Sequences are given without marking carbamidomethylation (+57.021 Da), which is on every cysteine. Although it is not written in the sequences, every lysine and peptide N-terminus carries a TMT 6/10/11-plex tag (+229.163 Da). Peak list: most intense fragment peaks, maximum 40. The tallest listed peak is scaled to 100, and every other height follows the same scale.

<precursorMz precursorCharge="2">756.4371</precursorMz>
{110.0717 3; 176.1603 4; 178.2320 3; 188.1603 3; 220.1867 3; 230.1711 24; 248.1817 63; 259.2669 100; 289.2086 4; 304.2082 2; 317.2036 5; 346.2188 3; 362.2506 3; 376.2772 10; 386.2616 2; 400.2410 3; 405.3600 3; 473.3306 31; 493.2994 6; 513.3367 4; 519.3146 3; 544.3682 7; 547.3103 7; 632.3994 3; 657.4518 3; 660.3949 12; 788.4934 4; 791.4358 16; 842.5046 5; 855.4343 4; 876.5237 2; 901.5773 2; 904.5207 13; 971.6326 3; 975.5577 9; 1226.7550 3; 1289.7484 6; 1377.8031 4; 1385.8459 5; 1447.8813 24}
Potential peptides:
1. SM(ox)FLMLAPK (99%)
Formula: C64[13C]8H120N12[15N]2O16S2; Calculated monoisotopic mass: 1510.8657 Da; Precursor error: -4.0 ppm; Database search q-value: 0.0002; Protein's organism: Bacillus subtilis
What each peak is: 376.2772 (y1), 473.3306 (y2), 544.3682 (y3), 657.4518 (y4), 788.4934 (y5), 901.5773 (y6), 317.2036 (b1), 855.4343 (b5), 400.2410 (b2-CH4SO), 547.3103 (b3-CH4SO), 660.3949 (b4-CH4SO), 791.4358 (b5-CH4SO), 904.5207 (b6-CH4SO), 975.5577 (b7-CH4SO), 289.2086 (a1), 230.1711 (whole tag)

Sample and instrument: The sample material stems from Bacillus subtilis PY79. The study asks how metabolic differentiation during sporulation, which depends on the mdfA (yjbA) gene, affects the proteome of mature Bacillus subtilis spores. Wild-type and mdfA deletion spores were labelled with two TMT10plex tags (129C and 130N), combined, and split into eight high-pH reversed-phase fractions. Conditions of this sample: strain: PY79; material: mature spores; extract: high pH reversed-phase peptide fraction; fraction: 8. The proteins were cleaved with trypsin. What were the spectra measured on? Orbitrap Fusion.